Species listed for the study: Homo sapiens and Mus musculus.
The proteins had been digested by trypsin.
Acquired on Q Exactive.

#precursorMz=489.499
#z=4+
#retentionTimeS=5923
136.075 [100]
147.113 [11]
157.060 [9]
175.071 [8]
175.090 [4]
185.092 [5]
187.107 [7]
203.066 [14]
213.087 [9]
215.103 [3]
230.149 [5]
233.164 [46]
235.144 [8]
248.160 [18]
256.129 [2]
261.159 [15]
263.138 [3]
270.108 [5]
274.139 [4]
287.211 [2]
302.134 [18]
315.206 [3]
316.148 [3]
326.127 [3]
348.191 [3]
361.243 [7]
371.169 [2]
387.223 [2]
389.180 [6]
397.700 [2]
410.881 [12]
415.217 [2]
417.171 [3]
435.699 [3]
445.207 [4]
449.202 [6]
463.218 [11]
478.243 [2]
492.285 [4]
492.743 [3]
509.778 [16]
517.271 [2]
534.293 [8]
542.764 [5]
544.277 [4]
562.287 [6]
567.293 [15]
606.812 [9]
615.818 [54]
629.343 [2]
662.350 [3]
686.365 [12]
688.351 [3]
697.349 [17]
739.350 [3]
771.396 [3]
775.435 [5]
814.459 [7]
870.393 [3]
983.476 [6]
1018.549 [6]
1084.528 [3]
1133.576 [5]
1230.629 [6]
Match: FLSDVYPDGFKGHMLTK
Certainty: 99%
Calculated monoisotopic mass: 1953.9659 Da | Share of listed intensity explained: 85% | Bonds covered: 14 of 16 | From protein: Propionyl-CoA carboxylase alpha chain, mitochondrial (PCCA, P05165) | Residues: 503-519
Peak identities: Imm-Y 136.075 | y1 147.113 | int(SD-CO) 175.071 | int(PD-CO) 185.092 | int(DV-CO) 187.107 | int(SD) 203.066 | int(PD) 213.087 | int(DV) 215.103 | y2-H2O 230.149 | a2 233.164 | int(VY-CO) 235.144 | y2 248.160 | b2 261.159 | int(VY) 263.138 | int(PDG) 270.108 | int(SDV) 302.134 | int(LSD) 316.148 | int(GHM) 326.127 | b3 348.191 | y3 361.243 | y11+++ 410.881 | int(LSDV) 415.217 | b4-H2O 445.207 | b4 463.218 | y4 492.285 | y9++ 509.778 | a5 534.293 | b5-H2O 544.277 | b5 562.287 | y10++ 567.293 | y11-H2O++ 606.812 | y11++ 615.818 | y5 629.343 | y6 686.365 | y12++ 697.349 | y7 814.459 | y9 1018.549 | y10 1133.576 | y11 1230.629